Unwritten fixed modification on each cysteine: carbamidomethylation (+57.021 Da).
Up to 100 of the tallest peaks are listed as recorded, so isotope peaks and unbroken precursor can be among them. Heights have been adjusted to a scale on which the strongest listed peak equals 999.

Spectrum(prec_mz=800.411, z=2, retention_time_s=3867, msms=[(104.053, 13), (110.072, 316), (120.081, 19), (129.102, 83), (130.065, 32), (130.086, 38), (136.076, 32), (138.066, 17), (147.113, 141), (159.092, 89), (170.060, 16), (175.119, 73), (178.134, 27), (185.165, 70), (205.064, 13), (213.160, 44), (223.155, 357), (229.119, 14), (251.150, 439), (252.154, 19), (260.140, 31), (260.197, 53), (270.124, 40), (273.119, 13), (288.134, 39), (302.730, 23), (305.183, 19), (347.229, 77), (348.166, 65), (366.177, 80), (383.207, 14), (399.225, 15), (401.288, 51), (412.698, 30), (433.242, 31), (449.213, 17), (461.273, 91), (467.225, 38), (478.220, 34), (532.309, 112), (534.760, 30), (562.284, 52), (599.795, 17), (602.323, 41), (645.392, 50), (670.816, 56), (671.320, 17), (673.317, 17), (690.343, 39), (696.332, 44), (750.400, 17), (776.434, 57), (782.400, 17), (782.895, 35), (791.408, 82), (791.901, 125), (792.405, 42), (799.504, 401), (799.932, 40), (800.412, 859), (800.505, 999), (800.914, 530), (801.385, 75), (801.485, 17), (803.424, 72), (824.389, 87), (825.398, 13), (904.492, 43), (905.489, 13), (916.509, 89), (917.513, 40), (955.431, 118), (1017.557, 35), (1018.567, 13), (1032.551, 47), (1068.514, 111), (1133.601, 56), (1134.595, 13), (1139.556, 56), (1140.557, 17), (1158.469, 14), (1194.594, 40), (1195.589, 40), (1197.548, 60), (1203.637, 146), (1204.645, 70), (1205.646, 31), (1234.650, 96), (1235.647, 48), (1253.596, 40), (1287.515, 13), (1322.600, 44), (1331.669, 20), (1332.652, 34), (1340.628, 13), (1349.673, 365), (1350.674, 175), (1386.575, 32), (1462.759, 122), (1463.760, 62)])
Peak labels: 104.053 [M immonium], 110.072 [H immonium], 129.102 [y1-18], 130.086 [y1-17], 147.113 [y1], 223.155 [a2], 229.119 [internal LD], 251.150 [b2], 252.154 [b2 iso1], 260.197 [y2], 273.119 [internal ANS], 347.229 [y3], 348.166 [b3-18], 366.177 [b3], 412.698 [b7^2], 449.213 [b4-18], 461.273 [y4], 467.225 [b4], 478.220 [b8^2], 532.309 [y5], 534.760 [b9^2], 645.392 [y6], 670.816 [b12^2], 671.320 [b12^2 iso1], 696.332 [b6], 776.434 [y7], 791.408 [p-18^2], 791.901 [p-17^2], 792.405 [p-17^2 iso1], 800.412 [p^2], 800.914 [p^2 iso1], 824.389 [b7], 825.398 [b7 iso1], 904.492 [y8], 905.489 [y8 iso1], 955.431 [b8], 1032.551 [y9], 1068.514 [b9], 1133.601 [y10], 1134.595 [y10 iso1], 1139.556 [b10], 1140.557 [b10 iso1], 1234.650 [y11], 1235.647 [y11 iso1], 1253.596 [b11], 1331.669 [y12-18], 1332.652 [y12-17], 1340.628 [b12], 1349.673 [y12], 1350.674 [y12 iso1], 1462.759 [y13], 1463.760 [y13 iso1]
Candidate peptides:
1. HLDTTQQMIANSLK (prob. 99%)
Mods: none | Molecular formula: C67H114N20O23S | Monoisotopic mass: 1598.8086 Da | Explained intensity: 63% | Bonds covered: 13 of 13 | Source protein: Dynactin subunit 2 (DCTN2, Q13561) | Protein positions: 352-365 | Observed mass: 1598.807 Da | Residues the ladder does not order: none

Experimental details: The sample material stems from Homo sapiens. Fragmentation = HCD.